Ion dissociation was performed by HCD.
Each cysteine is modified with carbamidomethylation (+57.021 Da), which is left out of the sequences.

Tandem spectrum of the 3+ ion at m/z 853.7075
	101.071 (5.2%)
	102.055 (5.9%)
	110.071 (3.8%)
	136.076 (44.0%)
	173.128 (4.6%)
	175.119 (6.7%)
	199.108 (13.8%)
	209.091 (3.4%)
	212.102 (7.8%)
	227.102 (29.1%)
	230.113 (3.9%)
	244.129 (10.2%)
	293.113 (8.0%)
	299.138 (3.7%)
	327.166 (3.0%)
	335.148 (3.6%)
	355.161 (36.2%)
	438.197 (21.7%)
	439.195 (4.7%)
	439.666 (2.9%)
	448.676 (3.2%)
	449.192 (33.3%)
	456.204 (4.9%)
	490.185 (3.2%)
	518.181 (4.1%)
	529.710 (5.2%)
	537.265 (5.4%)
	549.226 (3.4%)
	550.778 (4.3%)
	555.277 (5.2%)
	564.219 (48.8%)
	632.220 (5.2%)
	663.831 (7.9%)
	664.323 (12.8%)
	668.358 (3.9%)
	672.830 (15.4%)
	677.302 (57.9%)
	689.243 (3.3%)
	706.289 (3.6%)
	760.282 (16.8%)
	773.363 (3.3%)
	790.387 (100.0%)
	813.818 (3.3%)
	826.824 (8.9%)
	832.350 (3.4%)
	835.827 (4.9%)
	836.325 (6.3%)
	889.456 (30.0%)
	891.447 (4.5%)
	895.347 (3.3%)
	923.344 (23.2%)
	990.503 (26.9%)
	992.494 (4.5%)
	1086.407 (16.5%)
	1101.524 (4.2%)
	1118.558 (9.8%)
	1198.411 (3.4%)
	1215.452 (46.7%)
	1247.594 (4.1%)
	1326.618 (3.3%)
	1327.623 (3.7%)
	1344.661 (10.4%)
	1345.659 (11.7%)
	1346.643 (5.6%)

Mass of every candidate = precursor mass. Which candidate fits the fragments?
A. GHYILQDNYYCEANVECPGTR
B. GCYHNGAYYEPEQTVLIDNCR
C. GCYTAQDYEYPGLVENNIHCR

B, namely GCYHNGAYYEPEQTVLIDNCR. b and y ions that find a matching peak: 1 for A, 20 for B and 2 for C.

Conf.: 0.99
What each peak is: y6 790.387, y5 677.302, y4 564.219, b10 1215.452, immonium Y 136.076, PEQ internal 355.161, y3 449.192, y7 889.456, EP internal 227.102, y8 990.503, b8 923.344, b7 760.282, b9 1086.407, y11^2 672.830, EP-CO internal 199.108, y11-NH3^2 664.323, y11 isotope 1345.659, y11 1344.661, y9 1118.558, b14-H2O^2 826.824, YE internal 293.113, y11-H2O^2 663.831, QT-H2O internal 212.102, y1 175.119, b14^2 isotope 836.325, immonium E 102.055, PEQTV internal 555.277, b5 632.220, immonium Q 101.071, b14^2 835.827, y9-H2O^2 550.778, y9-NH3 1101.524, b4 518.181, y10 1247.594, QT internal 230.113, PEQTVL internal 668.358, immonium H 110.071, y11-NH3 1327.623, y2 335.148, EP-H2O internal 209.091, b6 689.243, y6-NH3 773.363, a8 895.347, a4 490.185